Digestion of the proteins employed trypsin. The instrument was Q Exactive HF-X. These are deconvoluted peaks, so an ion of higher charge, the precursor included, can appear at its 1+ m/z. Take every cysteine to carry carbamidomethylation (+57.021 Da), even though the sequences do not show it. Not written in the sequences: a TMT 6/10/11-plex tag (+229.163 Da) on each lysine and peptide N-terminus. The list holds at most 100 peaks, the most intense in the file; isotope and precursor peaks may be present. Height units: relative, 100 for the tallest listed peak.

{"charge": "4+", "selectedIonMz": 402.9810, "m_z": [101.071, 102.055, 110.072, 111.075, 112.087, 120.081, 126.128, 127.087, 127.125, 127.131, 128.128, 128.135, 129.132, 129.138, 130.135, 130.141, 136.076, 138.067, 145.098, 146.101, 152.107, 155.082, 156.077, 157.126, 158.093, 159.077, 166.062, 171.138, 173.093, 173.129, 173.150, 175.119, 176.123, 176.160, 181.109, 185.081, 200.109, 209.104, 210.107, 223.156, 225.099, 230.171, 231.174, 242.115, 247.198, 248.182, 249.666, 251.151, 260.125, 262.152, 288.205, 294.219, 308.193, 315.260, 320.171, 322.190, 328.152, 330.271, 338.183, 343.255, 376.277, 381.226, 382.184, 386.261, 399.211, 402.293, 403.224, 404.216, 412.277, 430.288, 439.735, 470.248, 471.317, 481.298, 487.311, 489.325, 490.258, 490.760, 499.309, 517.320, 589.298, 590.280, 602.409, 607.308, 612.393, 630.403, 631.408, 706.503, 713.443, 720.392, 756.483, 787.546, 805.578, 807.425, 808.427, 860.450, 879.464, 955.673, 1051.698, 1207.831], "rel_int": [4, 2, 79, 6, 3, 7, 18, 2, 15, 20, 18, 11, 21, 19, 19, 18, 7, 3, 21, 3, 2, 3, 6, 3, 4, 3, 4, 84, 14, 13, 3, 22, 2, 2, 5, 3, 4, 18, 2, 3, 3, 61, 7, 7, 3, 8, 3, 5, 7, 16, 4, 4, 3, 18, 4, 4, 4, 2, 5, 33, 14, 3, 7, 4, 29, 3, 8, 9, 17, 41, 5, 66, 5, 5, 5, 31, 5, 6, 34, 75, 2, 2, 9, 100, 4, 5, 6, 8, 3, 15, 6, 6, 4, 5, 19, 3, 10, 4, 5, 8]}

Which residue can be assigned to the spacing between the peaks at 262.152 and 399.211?
A residue mass of 137.059, that of histidine (H), matches the observed gap of 137.059.

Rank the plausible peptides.
1. ISSLTASLHAHSR (0.99)

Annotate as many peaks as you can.
110.07 immonium H
111.08 immonium H isotope
112.09 immonium R-NH3
126.13 reporter
127.13 reporter
127.13 reporter
128.13 reporter
128.14 reporter
129.13 reporter
129.14 reporter
130.14 reporter
130.14 reporter
145.10 TA-CO internal
146.10 TA-CO internal isotope
155.08 TA-H2O internal
158.09 y(1)-NH3
159.08 AS internal
173.09 TA internal
175.12 y(1)
176.12 y(1) isotope
181.11 HA-CO internal
200.11 y(3)++
209.10 HA internal
210.11 HA internal isotope
223.16 LH-CO internal
225.10 HS internal
230.17 intact tag
231.17 intact tag isotope
242.12 TAS-H2O internal
251.15 LH internal
260.13 TAS internal
262.15 y(2)
315.26 a(1)
320.17 SLH-H2O internal
322.19 LHA internal
338.18 SLH internal
343.26 b(1)
382.18 y(3)-NH3
399.21 y(3)
412.28 b(2)-H2O
430.29 b(2)
439.74 y(8)++
470.25 y(4)
489.33 a(3)
490.26 y(9)++
490.76 y(9)++ isotope
499.31 b(3)-H2O
517.32 b(3)
589.30 y(5)-H2O
590.28 y(5)-NH3
602.41 a(4)
607.31 y(5)
612.39 b(4)-H2O
630.40 b(4)
713.44 b(5)-H2O
720.39 y(6)
807.43 y(7)
860.45 y(8)-H2O

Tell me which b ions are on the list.
b1, b2, b3 and b4.

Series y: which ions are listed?
y1, y2, y3, y4, y5, y6, y7, y8 and y9.